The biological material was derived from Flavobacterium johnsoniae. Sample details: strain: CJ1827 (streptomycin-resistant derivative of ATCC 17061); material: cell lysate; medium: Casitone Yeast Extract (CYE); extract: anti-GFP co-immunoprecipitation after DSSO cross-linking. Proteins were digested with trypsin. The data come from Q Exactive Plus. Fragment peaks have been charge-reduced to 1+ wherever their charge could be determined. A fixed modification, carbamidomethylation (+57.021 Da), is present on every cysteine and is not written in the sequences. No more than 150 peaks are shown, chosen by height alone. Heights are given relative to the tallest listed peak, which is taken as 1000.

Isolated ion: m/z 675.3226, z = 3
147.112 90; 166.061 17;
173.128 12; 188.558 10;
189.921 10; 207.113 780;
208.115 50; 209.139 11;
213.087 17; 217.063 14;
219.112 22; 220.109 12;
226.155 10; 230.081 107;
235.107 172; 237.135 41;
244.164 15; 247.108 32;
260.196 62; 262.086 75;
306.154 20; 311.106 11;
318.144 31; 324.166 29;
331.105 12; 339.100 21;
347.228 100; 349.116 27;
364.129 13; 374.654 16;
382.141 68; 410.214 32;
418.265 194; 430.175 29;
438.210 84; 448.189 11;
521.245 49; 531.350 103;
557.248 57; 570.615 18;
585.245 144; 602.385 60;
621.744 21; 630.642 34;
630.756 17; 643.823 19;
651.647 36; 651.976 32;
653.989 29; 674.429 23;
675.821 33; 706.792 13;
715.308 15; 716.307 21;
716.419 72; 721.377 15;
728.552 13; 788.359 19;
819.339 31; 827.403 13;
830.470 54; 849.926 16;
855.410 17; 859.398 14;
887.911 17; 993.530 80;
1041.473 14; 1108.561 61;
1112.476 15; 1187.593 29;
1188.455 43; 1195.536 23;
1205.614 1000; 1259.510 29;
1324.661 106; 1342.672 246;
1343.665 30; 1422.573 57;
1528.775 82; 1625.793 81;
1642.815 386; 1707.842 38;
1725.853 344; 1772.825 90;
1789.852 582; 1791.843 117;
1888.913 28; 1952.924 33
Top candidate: AYM(+15.99)NSVHPDYNNAIASLK - almost certain
Formula: C88H134N24O29S; Monoisotopic mass: 2022.9469 Da; Mass error: -0.5 ppm; Source protein: Tetratricopeptide repeat-containing protein (SAMN05444388_1117, A0A1M5T6F1); Position in protein: 131-148; Species: Flavobacterium johnsoniae; Measured neutral mass: 2022.946 Da; Residues the ladder does not order: none
Annotated peaks:
147.11,y1
260.20,y2
347.23,y3
418.27,y4
531.35,y5
602.39,y6
830.47,y8
993.53,y9
1108.56,y10
1205.61,y11
1342.67,y12
721.38,y13++
1528.78,y14
1642.82,y15
1789.85,y16
1952.92,y17
651.65,y17+++
235.11,b2
382.14,b3
819.34,b7
1422.57,b12
1187.59,y11-H2O
1324.66,y12-H2O
1625.79,y15-NH3
1725.85,y16-CH4SO
1772.83,y16-NH3
1888.91,y17-CH4SO
318.14,b3-CH4SO
364.13,b3-H2O
207.11,a2
653.99,precursor-CH4SO+++
209.14,internal VH-CO
213.09,internal PD
237.14,internal VH
262.09,internal M(+15.99)N
306.15,internal SVH-H2O
311.11,internal YM(+15.99)
324.17,internal SVH
331.11,internal M(+15.99)NS-H2O
349.12,internal M(+15.99)NS
438.21,internal NSVH
208.12,a2 isotope
651.98,y17+++ isotope
1343.67,y12 isotope